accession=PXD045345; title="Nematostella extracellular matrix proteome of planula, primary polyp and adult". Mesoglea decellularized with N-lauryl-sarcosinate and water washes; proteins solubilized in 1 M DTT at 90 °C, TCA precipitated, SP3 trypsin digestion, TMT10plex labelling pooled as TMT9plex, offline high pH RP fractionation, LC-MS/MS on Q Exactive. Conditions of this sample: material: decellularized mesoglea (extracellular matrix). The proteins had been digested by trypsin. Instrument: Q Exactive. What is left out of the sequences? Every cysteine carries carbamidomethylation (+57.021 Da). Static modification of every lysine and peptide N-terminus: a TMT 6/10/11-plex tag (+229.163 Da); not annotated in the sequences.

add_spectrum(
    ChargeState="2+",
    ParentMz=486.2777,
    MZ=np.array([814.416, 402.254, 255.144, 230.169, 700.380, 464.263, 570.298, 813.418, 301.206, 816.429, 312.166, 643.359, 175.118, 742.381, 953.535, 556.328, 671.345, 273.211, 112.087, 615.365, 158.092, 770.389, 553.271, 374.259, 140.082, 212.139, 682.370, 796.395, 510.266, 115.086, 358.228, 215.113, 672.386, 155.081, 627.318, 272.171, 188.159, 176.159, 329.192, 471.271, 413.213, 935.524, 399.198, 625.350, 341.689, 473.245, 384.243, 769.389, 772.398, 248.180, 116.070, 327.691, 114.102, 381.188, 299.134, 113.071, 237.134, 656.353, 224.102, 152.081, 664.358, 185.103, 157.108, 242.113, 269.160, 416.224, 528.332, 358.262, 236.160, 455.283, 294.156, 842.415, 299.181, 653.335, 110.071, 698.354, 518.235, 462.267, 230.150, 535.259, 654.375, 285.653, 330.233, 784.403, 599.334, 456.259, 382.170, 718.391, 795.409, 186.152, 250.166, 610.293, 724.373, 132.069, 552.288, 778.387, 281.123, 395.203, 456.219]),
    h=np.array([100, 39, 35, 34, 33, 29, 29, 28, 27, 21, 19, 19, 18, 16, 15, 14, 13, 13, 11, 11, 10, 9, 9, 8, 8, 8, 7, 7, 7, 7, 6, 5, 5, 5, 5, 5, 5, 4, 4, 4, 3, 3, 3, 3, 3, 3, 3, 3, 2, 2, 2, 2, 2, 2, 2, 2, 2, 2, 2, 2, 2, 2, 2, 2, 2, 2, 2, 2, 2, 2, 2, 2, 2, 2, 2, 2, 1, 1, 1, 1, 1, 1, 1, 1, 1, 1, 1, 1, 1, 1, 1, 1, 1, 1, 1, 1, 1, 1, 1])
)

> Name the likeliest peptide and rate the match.
ATPGSGPR [0.99]

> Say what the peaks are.
175.118 [y1] | 272.171 [y2] | 329.192 [y3] | 416.224 [y4] | 473.245 [y5] | 570.298 [y6] | 285.653 [y6++] | 671.345 [y7] | 301.206 [b1] | 402.254 [b2] | 556.328 [b4] | 643.359 [b5] | 700.380 [b6] | 157.108 [y1-H2O] | 158.092 [y1-NH3] | 255.144 [y2-NH3] | 312.166 [y3-NH3] | 399.198 [y4-NH3] | 456.219 [y5-NH3] | 552.288 [y6-H2O] | 553.271 [y6-NH3] | 653.335 [y7-H2O] | 384.243 [b2-H2O] | 625.350 [b5-H2O] | 682.370 [b6-H2O] | 273.211 [a1] | 374.259 [a2] | 528.332 [a4] | 615.365 [a5] | 672.386 [a6] | 155.081 [internal PG] | 224.102 [internal PGS-H2O] | 242.113 [internal PGS] | 299.134 [internal PGSG] | 112.087 [Imm-R-NH3] | 230.169 [whole tag]

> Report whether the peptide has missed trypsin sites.
It has none.

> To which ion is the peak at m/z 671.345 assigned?
The peak at m/z 671.345 belongs to y7, i.e. the last 7 residues (TPGSGPR), charge 1+.